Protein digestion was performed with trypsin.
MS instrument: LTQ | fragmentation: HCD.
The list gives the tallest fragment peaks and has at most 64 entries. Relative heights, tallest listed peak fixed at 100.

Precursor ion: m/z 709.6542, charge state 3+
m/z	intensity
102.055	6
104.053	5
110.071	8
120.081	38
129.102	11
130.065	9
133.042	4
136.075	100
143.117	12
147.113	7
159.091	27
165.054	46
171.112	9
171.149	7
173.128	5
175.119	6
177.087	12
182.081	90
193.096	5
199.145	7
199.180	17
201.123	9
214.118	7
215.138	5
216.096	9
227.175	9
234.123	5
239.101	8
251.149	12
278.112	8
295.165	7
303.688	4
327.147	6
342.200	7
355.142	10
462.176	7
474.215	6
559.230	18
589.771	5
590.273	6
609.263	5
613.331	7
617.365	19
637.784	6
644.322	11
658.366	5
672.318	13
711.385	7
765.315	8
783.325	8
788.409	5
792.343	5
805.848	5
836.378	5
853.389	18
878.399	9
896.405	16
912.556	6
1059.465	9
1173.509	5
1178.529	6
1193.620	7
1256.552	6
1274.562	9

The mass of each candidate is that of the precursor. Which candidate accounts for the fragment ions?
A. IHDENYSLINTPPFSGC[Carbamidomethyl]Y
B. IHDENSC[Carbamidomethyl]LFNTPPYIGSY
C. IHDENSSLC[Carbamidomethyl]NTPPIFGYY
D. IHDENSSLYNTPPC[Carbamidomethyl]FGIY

D.

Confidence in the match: 0.99
Labelled peaks: 102.055 E immonium, 110.071 H immonium, 120.081 F immonium, 133.042 C(cam) immonium, 136.075 Y immonium, 143.117 internal-GI-28, 171.112 internal-GI, 173.128 internal-SL-28, 182.081 y1, 201.123 internal-SL, 216.096 internal-NT, 251.149 b2, 278.112 internal-YN, 295.165 y2, 355.142 internal-PPC[Carbamidomethyl], 462.176 internal-PC[Carbamidomethyl]FG, 559.230 internal-PPC[Carbamidomethyl]FG, 609.263 b5, 637.784 b11^2, 672.318 internal-PPC[Carbamidomethyl]FGI, 765.315 b7-18, 783.325 b7, 805.848 b14-18^2, 853.389 y7, 878.399 b8-18, 896.405 b8, 1059.465 b9, 1173.509 b10, 1256.552 b11-18, 1274.562 b11